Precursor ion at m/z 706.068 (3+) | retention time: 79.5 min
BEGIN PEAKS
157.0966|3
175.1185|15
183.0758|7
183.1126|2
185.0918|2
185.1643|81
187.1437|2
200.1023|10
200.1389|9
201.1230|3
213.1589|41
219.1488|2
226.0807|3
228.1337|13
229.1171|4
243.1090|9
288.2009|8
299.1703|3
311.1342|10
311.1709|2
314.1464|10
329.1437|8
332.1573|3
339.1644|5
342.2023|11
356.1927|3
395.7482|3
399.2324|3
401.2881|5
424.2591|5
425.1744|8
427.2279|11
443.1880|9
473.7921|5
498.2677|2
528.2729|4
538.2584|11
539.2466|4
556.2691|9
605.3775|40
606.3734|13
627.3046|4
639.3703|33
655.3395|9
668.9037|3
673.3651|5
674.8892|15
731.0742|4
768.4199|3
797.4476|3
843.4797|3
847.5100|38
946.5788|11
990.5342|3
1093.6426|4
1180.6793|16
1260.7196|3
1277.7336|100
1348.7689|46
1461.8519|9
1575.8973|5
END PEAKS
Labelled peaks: 175.1185 = y(1), 288.2009 = y(2), 401.2881 = y(3), 605.3775 = y(5), 847.5100 = y(6), 424.2591 = y(6)++, 946.5788 = y(7), 473.7921 = y(7)++, 1093.6426 = y(8), 1180.6793 = y(9), 1277.7336 = y(10), 639.3703 = y(10)++, 1348.7689 = y(11), 674.8892 = y(11)++, 1461.8519 = y(12), 1575.8973 = y(13), 213.1589 = b(2), 342.2023 = b(3), 655.3395 = b(6), 768.4199 = b(7), 843.4797 = y(14)-H2O++, 185.1643 = a(2), 157.0966 = internal PS-CO, 185.0918 = internal PS, 200.1023 = internal AQ, 200.1389 = internal NI-CO, 201.1230 = internal VE-CO, 228.1337 = internal NI, 229.1171 = internal VE, 243.1090 = internal QN, 299.1703 = internal NIA, 311.1342 = internal EAQ-H2O, 314.1464 = internal AQN, 329.1437 = internal EAQ, 332.1573 = internal PSF, 356.1927 = internal QNI, 399.2324 = internal VK(+114.04)G, 427.2279 = internal AQNI, 443.1880 = internal EAQN, 673.3651 = internal PSFVK(+114.04)
Possible sequences:
1. LVEAQNIAPSFVK(+114.04)GFLLR [very strong]
Modified residues: a diglycine remnant of ubiquitin on K13; Calculated mass: 2115.1841 Da; Backbone bonds with an ion: 14 of 17; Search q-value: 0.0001; Organism: Mus musculus; Neutral mass: 2115.182 Da; Stretches of unproven order: L1-V2, A4-Q5, G14-F15

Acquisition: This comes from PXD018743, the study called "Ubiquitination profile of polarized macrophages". Biological source: Mus musculus. Urea lysis, DTT reduction, iodoacetamide alkylation, trypsin digestion, C18 desalting, K-ε-GG antibody enrichment (PTMScan); nanoLC on 30 cm C18 column, Q Exactive Plus data-dependent top 10, positive mode. Experimental condition: material: macrophages; treatment: interleukin-4; extract: K-ε-GG ubiquitin remnant peptide enrichment. Protease used: trypsin. These are HCD spectra.